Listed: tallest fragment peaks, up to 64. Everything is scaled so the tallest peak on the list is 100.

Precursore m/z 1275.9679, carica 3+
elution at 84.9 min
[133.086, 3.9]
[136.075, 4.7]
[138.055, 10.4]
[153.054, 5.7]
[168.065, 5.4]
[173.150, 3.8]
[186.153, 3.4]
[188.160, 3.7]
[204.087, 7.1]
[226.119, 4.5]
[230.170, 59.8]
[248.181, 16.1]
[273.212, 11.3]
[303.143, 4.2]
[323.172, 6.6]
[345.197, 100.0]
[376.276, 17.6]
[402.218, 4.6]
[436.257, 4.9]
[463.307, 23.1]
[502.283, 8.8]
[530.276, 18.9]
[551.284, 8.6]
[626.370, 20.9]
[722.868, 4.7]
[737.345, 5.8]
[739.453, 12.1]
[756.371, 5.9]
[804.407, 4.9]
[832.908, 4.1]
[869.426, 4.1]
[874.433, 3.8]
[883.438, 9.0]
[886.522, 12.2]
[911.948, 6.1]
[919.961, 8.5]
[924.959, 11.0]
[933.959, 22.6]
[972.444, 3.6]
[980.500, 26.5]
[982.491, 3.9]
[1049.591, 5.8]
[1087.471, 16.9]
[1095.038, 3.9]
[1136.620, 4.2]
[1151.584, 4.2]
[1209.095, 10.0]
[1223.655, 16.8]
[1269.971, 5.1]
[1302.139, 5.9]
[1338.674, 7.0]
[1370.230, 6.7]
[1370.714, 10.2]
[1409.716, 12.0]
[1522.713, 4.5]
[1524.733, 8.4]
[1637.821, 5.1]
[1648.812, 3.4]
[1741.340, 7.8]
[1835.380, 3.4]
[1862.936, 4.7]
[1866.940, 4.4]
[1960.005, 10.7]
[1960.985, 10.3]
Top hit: (+229.16)-N(+0.98)GQPESEDK(+229.16)YGTTPPQLDADSSYFLYSK(+229.16) (prob. 99%)
PTMs: a TMT 6/10/11-plex tag on the N-terminus, deamidation on N1, a TMT 6/10/11-plex tag on K9 and a TMT 6/10/11-plex tag on K28; Precursor error: -1.5 ppm; Intensity explained: 80%; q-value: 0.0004; Source protein: Ig-like domain-containing protein (A0A3Q1M3L6); Protein's organism: Bos taurus; Measured neutral mass: 3824.882 Da; Stretches of unproven order: P4-E5, S6-E7, P15-Q16
Explained peaks: 376.276 (y1), 463.307 (y2), 626.370 (y3), 739.453 (y4), 886.522 (y5), 1049.591 (y6), 1136.620 (y7), 1223.655 (y8), 1338.674 (y9), 1409.716 (y10), 1524.733 (y11), 1637.821 (y12), 1862.936 (y14), 1960.005 (y15), 980.500 (y15++), 1370.230 (y20++), 1648.812 (y25++), 1741.340 (y27++), 345.197 (b1), 402.218 (b2), 530.276 (b3), 756.371 (b5), 972.444 (b7), 1087.471 (b8), 722.868 (b9++), 804.407 (b10++), 832.908 (b11++), 883.438 (b12++), 933.959 (b13++), 982.491 (b14++), 1095.038 (b16++), 1151.584 (b17++), 1209.095 (b18++), 1302.139 (b20++), 874.433 (b12-H2O++), 924.959 (b13-H2O++), 502.283 (a3), 1269.971 (p-H2O+++), 226.119 (internal QP), 323.172 (internal PPQ), 436.257 (internal PPQL), 551.284 (internal PPQLD), 136.075 (imm. Y), 230.170 (tag ion)

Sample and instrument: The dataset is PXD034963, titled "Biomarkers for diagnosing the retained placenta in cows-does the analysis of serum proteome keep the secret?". In terms of species, the sample is from Bos taurus. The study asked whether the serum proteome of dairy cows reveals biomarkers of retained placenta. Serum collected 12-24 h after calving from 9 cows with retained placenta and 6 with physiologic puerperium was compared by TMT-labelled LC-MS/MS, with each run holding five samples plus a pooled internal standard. Recorded for this sample: material: serum; time: 12-24 h after calving; mixed groups: retained placenta and physiologic puerperium samples plus pooled internal standard. Cleaved with trypsin. Instrument: Q Exactive.